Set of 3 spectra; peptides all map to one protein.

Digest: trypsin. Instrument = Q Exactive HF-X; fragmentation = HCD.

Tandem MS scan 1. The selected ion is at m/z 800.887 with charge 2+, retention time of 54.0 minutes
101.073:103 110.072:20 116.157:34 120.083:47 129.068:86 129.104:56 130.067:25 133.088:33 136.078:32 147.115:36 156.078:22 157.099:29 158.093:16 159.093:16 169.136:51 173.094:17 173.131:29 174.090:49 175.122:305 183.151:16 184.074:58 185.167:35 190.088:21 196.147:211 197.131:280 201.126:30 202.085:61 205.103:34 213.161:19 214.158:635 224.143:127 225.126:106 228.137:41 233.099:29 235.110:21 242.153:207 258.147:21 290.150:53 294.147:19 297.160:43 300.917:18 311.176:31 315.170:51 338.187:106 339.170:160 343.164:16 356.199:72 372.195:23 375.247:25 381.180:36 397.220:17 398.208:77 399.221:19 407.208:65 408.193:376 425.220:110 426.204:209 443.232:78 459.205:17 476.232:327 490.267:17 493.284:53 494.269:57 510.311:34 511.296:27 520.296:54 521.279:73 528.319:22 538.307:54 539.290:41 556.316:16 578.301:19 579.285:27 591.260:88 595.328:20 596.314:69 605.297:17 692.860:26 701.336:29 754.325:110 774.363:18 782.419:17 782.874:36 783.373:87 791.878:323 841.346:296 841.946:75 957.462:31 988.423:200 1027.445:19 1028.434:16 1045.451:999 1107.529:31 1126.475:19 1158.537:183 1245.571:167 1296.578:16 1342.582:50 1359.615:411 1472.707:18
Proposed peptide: QINSLGFSYDWDR, probability 99%
Ions assigned:
mz,ion
101.073,a(1)
120.083,imm F
136.078,imm Y
158.093,y(1)-NH3
159.093,imm W
173.131,SL-CO internal
174.090,NS-CO internal
175.122,y(1)
184.074,NS-H2O internal
201.126,SL internal
202.085,NS internal
214.158,a(2)
224.143,b(2)-H2O
225.126,b(2)-NH3
228.137,IN internal
235.110,FS internal
242.153,b(2)
258.147,SLG internal
290.150,y(2)
297.160,INS-H2O internal
315.170,INS internal
338.187,b(3)-H2O
339.170,b(3)-NH3
356.199,b(3)
372.195,NSLG internal
425.220,b(4)-H2O
426.204,b(4)-NH3
443.232,b(4)
459.205,y(3)-NH3
476.232,y(3)
528.319,a(5)
538.307,b(5)-H2O
539.290,b(5)-NH3
556.316,b(5)
591.260,y(4)
595.328,b(6)-H2O
596.314,b(6)-NH3
754.325,y(5)
791.878,precursor-H2O^2+
988.423,y(7)
1027.445,y(8)-H2O
1028.434,y(8)-NH3
1045.451,y(8)
1107.529,b(10)-H2O
1158.537,y(9)
1245.571,y(10)
1342.582,y(11)-NH3
1359.615,y(11)
1472.707,y(12)

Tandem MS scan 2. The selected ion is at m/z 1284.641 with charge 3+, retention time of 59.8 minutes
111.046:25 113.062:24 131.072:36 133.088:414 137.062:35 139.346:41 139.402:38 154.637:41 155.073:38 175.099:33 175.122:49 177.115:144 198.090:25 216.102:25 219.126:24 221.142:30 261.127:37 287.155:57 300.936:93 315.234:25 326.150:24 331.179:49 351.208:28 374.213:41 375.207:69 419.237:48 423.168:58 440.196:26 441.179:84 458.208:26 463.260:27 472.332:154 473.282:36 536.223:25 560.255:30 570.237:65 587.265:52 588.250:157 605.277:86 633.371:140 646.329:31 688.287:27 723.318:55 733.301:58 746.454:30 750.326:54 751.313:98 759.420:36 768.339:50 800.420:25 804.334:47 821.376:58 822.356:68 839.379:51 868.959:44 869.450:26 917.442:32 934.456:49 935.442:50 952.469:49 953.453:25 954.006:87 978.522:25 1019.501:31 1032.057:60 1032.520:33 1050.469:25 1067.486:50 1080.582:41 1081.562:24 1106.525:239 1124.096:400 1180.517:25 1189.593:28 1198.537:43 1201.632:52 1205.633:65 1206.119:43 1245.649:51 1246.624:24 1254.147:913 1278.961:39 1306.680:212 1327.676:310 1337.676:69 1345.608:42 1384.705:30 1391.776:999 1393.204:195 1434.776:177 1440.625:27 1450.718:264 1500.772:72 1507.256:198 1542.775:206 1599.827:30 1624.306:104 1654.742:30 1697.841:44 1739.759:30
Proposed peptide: GGTAGNFYALDMFPYPSGVGLHVGHPEGYTATDILAR, probability 99%
Ions assigned:
mz,ion
175.122,y(1)
198.090,b(3)-H2O
216.102,b(3)
261.127,PY internal
326.150,b(5)-H2O
440.196,b(6)-H2O
441.179,b(6)-NH3
458.208,b(6)
472.332,y(4)
587.265,b(7)-H2O
588.250,b(7)-NH3
605.277,b(7)
750.326,b(8)-H2O
751.313,b(8)-NH3
768.339,b(8)
800.420,y(15)^2+
821.376,b(9)-H2O
822.356,b(9)-NH3
839.379,b(9)
868.959,y(16)^2+
934.456,b(10)-H2O
935.442,b(10)-NH3
952.469,b(10)
954.006,y(18)^2+
1032.057,y(20)^2+
1050.469,b(11)-NH3
1067.486,b(11)
1080.582,y(10)
1124.096,y(22)^2+
1180.517,b(12)-H2O
1198.537,b(12)
1205.633,y(23)^2+
1245.649,y(24)-NH3^2+
1246.624,y(35)^3+
1254.147,y(24)^2+
1278.961,precursor-NH3^3+
1306.680,y(12)
1327.676,y(25)^2+
1345.608,b(13)
1384.705,y(26)-NH3^2+
1393.204,y(26)^2+
1450.718,y(27)^2+
1500.772,y(14)
1507.256,y(28)^2+
1542.775,y(29)^2+
1599.827,y(15)
1624.306,y(30)^2+
1697.841,y(31)^2+

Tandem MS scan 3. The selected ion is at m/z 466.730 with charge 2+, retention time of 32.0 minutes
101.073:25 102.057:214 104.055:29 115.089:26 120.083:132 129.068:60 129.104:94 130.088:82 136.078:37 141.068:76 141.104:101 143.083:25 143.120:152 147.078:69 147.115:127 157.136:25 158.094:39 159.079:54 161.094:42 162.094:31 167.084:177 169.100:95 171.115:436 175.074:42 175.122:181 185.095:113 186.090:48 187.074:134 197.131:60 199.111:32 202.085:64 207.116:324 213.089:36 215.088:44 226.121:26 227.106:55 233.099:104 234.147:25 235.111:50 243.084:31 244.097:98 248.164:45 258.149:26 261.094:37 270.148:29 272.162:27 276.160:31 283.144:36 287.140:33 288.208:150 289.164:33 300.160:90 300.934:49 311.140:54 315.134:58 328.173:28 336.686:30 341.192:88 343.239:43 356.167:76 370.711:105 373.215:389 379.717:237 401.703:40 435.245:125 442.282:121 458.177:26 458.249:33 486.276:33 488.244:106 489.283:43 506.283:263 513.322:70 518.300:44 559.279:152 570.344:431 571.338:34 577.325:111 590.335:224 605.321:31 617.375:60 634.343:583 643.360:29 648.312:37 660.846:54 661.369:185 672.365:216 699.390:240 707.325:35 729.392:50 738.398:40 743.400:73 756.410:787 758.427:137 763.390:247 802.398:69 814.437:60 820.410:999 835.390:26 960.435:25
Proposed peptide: EMLADPEK, probability 99%
Ions assigned:
mz,ion
102.057,a(1)
104.055,imm M
129.104,y(1)-H2O
130.088,y(1)-NH3
147.115,y(1)
233.099,a(2)
243.084,b(2)-H2O
258.149,y(2)-H2O
261.094,b(2)
276.160,y(2)
328.173,y(6)-NH3^2+
336.686,y(6)^2+
356.167,b(3)-H2O
373.215,y(3)
488.244,y(4)
559.279,y(5)
672.365,y(6)

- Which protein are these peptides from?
  Leucine--tRNA ligase (leuS, A0A2X0SDT2, Brochothrix thermosphacta).

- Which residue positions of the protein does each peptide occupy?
  GGTAGNFYALDMFPYPSGVGLHVGHPEGYTATDILAR (27-63), QINSLGFSYDWDR (110-122), EMLADPEK (510-517).

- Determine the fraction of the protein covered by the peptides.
  covered=58; length=805 residues; coverage=7%